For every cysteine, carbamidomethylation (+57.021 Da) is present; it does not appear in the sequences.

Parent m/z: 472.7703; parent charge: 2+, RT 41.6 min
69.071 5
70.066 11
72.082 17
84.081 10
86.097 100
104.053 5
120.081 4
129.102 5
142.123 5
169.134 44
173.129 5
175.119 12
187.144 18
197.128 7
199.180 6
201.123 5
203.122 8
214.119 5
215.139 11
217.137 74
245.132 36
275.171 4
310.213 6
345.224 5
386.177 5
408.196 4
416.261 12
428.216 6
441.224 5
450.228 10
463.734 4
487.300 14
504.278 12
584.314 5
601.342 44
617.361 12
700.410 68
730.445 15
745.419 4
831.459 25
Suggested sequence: IMVNAAAVR
Chance of being right: 99%
Mods: none
Elemental formula: C40H73N13O11S
Calculated monoisotopic mass: 943.5273 Da
Error: -1.3 ppm
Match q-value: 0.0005
Protein match: TonB-dependent receptor (F7D13_11040, A0ABX6EM50)
Observed mass: 943.526 Da
Order taken from the database: I1-M2, A7-V8
Fragment ions: 72.082 (imm. V); 86.097 (imm. L/I); 104.053 (imm. M); 175.119 (y1); 214.119 (int. VN); 217.137 (a2); 245.132 (b2); 345.224 (y3); 416.261 (y4); 487.300 (y5); 584.314 (y6-NH3); 601.342 (y6); 700.410 (y7)

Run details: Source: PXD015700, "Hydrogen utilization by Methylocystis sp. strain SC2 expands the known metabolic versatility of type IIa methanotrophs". The material is from Methylocystis hydrogenophila. The study tests whether the type IIa methanotroph Methylocystis sp. strain SC2 can use hydrogen together with methane to raise biomass and protein yield. Cultures were grown at different CH4/O2 ratios with or without added H2, and their proteomes were compared by label-free proteomics. The sample: strain: SC2; material: cells. The peptides result from digestion with trypsin. The experiment used Q Exactive as its mass spectrometer.